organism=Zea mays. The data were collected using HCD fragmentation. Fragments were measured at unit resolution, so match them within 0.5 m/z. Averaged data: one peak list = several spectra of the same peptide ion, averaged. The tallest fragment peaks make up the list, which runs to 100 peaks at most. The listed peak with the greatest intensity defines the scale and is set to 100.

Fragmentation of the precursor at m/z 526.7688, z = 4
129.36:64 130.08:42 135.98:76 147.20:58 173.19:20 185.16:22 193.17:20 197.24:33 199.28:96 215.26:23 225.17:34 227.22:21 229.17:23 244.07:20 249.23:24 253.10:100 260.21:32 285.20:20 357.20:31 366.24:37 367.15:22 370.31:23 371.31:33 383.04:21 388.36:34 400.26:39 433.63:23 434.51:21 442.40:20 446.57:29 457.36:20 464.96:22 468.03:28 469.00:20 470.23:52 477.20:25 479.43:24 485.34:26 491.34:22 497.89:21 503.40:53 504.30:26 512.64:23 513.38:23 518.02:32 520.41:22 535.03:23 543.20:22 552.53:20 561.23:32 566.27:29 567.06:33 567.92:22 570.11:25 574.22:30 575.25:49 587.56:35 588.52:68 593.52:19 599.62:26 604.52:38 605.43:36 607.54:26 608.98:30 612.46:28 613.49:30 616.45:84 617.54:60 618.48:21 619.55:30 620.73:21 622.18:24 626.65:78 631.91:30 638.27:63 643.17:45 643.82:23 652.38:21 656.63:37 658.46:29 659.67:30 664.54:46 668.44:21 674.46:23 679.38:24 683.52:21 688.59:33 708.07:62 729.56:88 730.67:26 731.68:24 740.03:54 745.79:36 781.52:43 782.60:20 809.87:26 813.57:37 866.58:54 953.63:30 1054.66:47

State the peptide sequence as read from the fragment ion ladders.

Precursor m/z 526.7688, charge 4+, neutral mass 2103.046 Da.

Take water plus a proton (19.018) as the start and read the y series from the C-terminus:
y1 147.20: +128.18 = K/Q
y2 260.21: +113.01 = L/I
y3 388.36: +128.15 = K/Q
y4 503.40: +115.04 = D
y5 616.45: +113.05 = L/I
y6 729.56: +113.11 = L/I
y7 866.58: +137.02 = H
y8 953.63: +87.05 = S
y9 1054.66: +101.03 = T
The last y ion falls 1049.39 short of MH+, which corresponds to a gap that this step does not resolve

Reading the b ions from the N-terminus, with a proton (1.007) as the start:
b2 227.22: +226.21 = a gap, perhaps E + P, or L/I + L/I
b4 479.43: +252.21 = a gap, perhaps D + H
b6 683.52: +204.09 = a gap, perhaps C + T, or F + G, or G + M(+15.99)

From b 683.52, y 1054.66 and the neutral mass: 366.88 = a gap that this step does not resolve

Putting the steps together: {226.21}{252.21}{204.09}{366.88}TSHLLD(K/Q)L(K/Q). This is not a full sequence. L = Leu or Ile.

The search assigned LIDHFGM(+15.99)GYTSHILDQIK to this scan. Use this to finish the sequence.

- LI: calculated 226.168, observed 226.21
- DH: calculated 252.086, observed 252.21
- FG: calculated 204.090, observed 204.09
- M(+15.99)GY: calculated 367.120, observed 366.88
The peptide's calculated mass is 2103.046 Da.

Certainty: 0.99
Ions assigned: y1 (147.20) | a2 (199.28) | b2 (227.22) | y2 (260.21) | y3-H2O (370.31) | y3 (388.36) | b4 (479.43) | y4-H2O (485.34) | y4 (503.40) | y5 (616.45) | y11++ (638.27) | b12-H2O++ (679.38) | b6 (683.52) | b12++ (688.59) | y6 (729.56) | y6 13C (730.67) | y13++ (740.03) | y14++ (813.57) | y7 (866.58) | y8 (953.63) | y9 (1054.66)